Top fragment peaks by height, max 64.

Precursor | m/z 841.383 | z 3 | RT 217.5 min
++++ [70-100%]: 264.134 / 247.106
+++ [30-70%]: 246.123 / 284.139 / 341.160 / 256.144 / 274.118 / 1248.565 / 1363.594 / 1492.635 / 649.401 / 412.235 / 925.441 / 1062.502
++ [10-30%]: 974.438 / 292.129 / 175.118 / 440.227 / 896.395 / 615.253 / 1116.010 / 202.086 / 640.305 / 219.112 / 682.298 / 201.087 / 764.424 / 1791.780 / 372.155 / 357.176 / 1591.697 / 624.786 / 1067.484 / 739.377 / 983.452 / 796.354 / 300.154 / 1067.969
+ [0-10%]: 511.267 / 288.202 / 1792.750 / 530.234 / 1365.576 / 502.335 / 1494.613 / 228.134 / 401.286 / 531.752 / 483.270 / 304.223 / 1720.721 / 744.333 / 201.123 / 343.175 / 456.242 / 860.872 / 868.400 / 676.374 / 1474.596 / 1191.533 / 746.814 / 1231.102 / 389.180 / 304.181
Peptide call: QYPWGVAEVEN[Deamidated]GEHC[Carboxymethyl]DFTILR, 99%
Mods: deamidation on N11 and carboxymethylation on C15 | Backbone bonds with an ion: 18 of 20 | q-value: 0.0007 | Order not fixed by the main ion series: Q1-Y2, G5-V6
Peak identities: 175.118 is y1+, 201.087 is internal AE, 228.134 is internal GVA, 256.144 is internal PW-CO, 264.134 is a2+, 274.118 is b2-H2O+, 284.139 is internal PW, 288.202 is y2+, 292.129 is b2+, 300.154 is internal VAE, 341.160 is internal PWG, 343.175 is internal WGV, 357.176 is internal GVAE, 372.155 is b3-NH3+, 389.180 is b3+, 401.286 is y3+, 440.227 is internal PWGV, 502.335 is y4+, 511.267 is internal PWGVA, 531.752 is y8++, 615.253 is b5-NH3+, 624.786 is y10++, 640.305 is internal PWGVAE, 649.401 is y5+, 682.298 is y11++, 746.814 is y12++, 764.424 is y6+, 796.354 is y13++, 860.872 is y14++, 896.395 is y15++, 925.441 is y7+, 974.438 is y17++, 1062.502 is y8+, 1067.484 is y18++, 1116.010 is y19++, 1191.533 is y9+, 1248.565 is y10+, 1363.594 is y11+, 1492.635 is y12+, 1591.697 is y13+, 1791.780 is y15+

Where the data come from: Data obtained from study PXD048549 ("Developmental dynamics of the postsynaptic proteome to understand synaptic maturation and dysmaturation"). The study's record names Callithrix jacchus and Mus musculus. Conditions of this sample: health: normal; time: adult; extract: postsynaptic density fraction. The digesting enzyme was trypsin. MS instrument: Q Exactive HF-X | fragmentation: HCD.